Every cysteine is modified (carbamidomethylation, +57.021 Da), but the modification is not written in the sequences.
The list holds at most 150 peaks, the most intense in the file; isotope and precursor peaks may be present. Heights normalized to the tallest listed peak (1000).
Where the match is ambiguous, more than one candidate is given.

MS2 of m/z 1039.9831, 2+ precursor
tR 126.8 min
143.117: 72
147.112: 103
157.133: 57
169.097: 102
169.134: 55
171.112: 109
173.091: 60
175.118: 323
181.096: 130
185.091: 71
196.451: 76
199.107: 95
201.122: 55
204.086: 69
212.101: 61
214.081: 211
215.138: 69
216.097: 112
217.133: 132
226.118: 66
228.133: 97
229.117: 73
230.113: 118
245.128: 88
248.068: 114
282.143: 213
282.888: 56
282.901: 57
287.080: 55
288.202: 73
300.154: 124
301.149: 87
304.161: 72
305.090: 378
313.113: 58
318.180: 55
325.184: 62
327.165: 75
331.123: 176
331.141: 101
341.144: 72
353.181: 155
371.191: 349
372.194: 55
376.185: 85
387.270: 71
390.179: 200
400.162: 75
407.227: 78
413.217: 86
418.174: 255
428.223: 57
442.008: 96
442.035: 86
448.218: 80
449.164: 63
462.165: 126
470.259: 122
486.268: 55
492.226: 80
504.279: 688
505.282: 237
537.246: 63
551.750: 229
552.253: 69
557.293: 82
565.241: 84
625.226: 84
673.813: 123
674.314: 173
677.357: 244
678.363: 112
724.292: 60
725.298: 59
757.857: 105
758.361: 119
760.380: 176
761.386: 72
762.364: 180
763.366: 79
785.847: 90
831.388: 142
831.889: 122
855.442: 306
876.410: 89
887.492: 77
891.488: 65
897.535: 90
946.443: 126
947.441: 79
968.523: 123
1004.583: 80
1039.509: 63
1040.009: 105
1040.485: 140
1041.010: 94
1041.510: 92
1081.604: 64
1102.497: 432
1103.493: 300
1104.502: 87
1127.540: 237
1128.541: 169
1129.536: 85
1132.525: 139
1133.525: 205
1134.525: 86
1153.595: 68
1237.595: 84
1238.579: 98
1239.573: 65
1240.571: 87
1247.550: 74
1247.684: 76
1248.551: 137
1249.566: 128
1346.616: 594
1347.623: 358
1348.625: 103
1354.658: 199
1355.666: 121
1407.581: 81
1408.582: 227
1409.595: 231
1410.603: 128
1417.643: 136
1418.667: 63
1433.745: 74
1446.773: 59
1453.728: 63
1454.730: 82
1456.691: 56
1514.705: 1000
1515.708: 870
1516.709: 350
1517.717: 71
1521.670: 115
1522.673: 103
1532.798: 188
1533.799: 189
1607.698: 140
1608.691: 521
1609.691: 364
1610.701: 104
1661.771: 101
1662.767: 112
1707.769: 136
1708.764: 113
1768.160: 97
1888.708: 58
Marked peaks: 175.118 [y1] | 304.161 [y2] | 762.364 [y6] | 1102.497 [y9] | 551.750 [y9 2+] | 1346.616 [y11] | 673.813 [y11 2+] | 1417.643 [y12] | 1514.705 [y13] | 757.857 [y13 2+] | 1661.771 [y14] | 831.388 [y14 2+] | 248.068 [b2] | 305.090 [b3] | 418.174 [b4] | 565.241 [b5] | 287.080 [b3-H2O] | 400.162 [b4-H2O] | 390.179 [a4] | 537.246 [a5] | 313.113 [QDS-H2O internal] | 318.180 [GLF internal] | 331.123 [QDS internal] | 331.141 [CGL internal] | 341.144 [PQD internal] | 413.217 [FPAP internal] | 552.253 [y9 2+ 13C] | 674.314 [y11 2+ 13C] | 758.361 [y13 2+ 13C] | 763.366 [y6 13C] | 831.889 [y14 2+ 13C] | 1103.493 [y9 13C] | 1104.502 [y9 13C2] | 1347.623 [y11 13C] | 1348.625 [y11 13C2] | 1515.708 [y13 13C] | 1516.709 [y13 13C2] | 1517.717 [y13 13C3] | 1662.767 [y14 13C]
Peptide matches:
#1 SCGLFPAPFPQDSEELER - very strong
Elemental formula: C91H135N23O31S
Monoisotopic mass: 2077.9415 Da
Mass error: +4.9 ppm
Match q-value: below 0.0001
From protein: E3 ubiquitin-protein ligase (HECTD1, A0A671UDV7)
Species: Sparus aurata

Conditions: Taxon: Sparus aurata. Sample conditions: material: skin mucus; treatment: hypoxia. Digest: trypsin. MS instrument: Q Exactive.